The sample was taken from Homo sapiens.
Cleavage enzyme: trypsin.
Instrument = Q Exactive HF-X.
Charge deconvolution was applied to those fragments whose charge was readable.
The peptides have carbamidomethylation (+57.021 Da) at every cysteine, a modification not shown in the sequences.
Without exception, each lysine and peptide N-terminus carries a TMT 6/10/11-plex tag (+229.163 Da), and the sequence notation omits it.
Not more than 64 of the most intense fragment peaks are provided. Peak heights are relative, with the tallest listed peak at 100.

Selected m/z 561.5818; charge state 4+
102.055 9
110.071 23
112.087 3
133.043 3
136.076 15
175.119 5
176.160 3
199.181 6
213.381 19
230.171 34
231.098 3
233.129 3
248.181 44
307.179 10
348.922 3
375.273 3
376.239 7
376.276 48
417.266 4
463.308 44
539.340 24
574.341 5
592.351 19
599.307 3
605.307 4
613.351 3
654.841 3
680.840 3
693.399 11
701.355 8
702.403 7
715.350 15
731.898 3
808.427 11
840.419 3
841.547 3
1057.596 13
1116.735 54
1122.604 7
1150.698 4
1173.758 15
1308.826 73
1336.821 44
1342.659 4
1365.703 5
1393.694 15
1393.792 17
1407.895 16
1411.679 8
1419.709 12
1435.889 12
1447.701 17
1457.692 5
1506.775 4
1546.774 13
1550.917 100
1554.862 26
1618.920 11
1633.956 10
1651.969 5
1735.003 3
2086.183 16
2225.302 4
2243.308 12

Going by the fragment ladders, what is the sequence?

Precursor record: m/z 561.5818 | charge 4+ | neutral mass 2242.298 Da.

From the C-terminus, the y series, with water plus one proton (19.018) as its origin:
y1 376.276: +357.258 = K(+229.16)
y2 463.308: +87.032 = S
y3 592.351: +129.043 = E
y4 693.399: +101.048 = T
y5 808.427: +115.028 = D
How far from the last y ion to MH+? 1434.88 = an unassigned stretch

We read the b series from the N-terminus, starting from a proton (1.007):
b 1116.735: +1115.728 = an unassigned stretch
b 1173.758: +57.023 = G
b 1336.821: +163.063 = Y
b 1435.889: +99.068 = V
b 1550.917: +115.028 = D
b 1651.969: +101.052 = T
Final b -> MH+ less water: 573.33 = an unassigned stretch

Partial sequence: [1115.728]GYVDTESK.

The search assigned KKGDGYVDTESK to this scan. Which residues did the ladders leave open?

(tmt)-K(tmt)K(tmt)GD accounts for the 1115.728 gap (calc. 1115.727).
Total: 2242.298 Da calculated, 2242.298 Da from the precursor.

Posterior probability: 0.99
Ion assignments:
102.055	E immonium
136.076	Y immonium
230.171	cleaved tag
231.098	internal TE
376.276	y1
463.308	y2
574.341	y3-H2O
592.351	y3
693.399	y4
808.427	y5
1116.735	b4
1173.758	b5
1308.826	a6
1336.821	b6
1407.895	a7
1435.889	b7
1550.917	b8
1633.956	b9-H2O
1651.969	b9
2243.308	parent